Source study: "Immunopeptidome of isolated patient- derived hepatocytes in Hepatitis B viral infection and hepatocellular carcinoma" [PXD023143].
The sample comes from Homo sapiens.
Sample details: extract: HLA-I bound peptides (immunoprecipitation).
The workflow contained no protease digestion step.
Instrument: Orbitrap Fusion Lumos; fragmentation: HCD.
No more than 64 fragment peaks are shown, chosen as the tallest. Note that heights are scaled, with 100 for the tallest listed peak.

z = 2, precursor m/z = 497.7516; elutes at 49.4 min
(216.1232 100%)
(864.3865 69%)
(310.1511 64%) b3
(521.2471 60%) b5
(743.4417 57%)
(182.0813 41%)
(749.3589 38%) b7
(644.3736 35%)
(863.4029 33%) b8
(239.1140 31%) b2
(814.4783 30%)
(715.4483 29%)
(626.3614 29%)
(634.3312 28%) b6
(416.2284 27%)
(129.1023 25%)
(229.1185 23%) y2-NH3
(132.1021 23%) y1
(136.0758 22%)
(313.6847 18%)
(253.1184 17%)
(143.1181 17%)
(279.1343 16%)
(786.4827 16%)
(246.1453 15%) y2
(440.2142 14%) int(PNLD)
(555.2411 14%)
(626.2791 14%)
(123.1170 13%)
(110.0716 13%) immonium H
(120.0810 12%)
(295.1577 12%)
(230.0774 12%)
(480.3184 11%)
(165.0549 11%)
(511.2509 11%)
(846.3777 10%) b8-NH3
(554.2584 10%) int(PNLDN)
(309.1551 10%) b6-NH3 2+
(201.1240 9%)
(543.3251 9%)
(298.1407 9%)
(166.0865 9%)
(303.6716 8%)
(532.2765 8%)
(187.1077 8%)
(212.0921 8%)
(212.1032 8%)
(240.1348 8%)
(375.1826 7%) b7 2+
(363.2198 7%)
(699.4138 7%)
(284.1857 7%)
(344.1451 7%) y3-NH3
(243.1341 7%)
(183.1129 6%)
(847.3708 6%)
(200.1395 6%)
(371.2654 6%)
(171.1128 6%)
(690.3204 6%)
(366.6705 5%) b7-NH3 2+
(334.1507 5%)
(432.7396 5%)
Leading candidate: THAPNLDNI [0.99]
Theoretical neutral mass: 993.4880 Da; Share of listed intensity explained: 33%; Backbone bonds with an ion: 6 of 8; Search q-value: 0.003